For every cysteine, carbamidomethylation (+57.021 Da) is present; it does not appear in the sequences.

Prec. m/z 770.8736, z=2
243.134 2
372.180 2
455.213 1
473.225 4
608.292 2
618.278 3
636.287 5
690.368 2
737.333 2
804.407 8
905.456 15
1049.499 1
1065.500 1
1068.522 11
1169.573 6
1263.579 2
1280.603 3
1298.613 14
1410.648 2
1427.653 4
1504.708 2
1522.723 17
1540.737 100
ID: LEETYTNK[+86.0368]DVDK (90%)
Modified residues: hydroxyisobutyrylation on K8 | Elemental formula: C66H105N15O27 | Monoisotopic mass: 1539.7304 Da | Backbone bonds with an ion: 8 of 11 | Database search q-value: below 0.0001 | Source protein: Hydroxymethylglutaryl-CoA synthase, mitochondrial (Hmgcs2, P54869) | Protein positions: 343-354 | Precursor neutral mass: 1539.733 Da | Residues the ladder does not order: D9-K12
Labelled peaks: 243.134 b2+; 372.180 b3+; 455.213 b4-H2O+; 473.225 b4+; 608.292 a5+; 618.278 b5-H2O+; 636.287 b5+; 690.368 y5+; 737.333 b6+; 804.407 y6+; 905.456 y7+; 1065.500 b8+; 1068.522 y8+; 1169.573 y9+; 1280.603 y10-H2O+; 1298.613 y10+; 1427.653 y11+; 1540.737 precursor+

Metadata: In terms of species, the sample is from Mus musculus. Recorded for this sample: material: kidney. The peptides result from digestion with trypsin. MS used: timsTOF Pro. Fragments with a clear isotope pattern were recalculated as singly charged ions.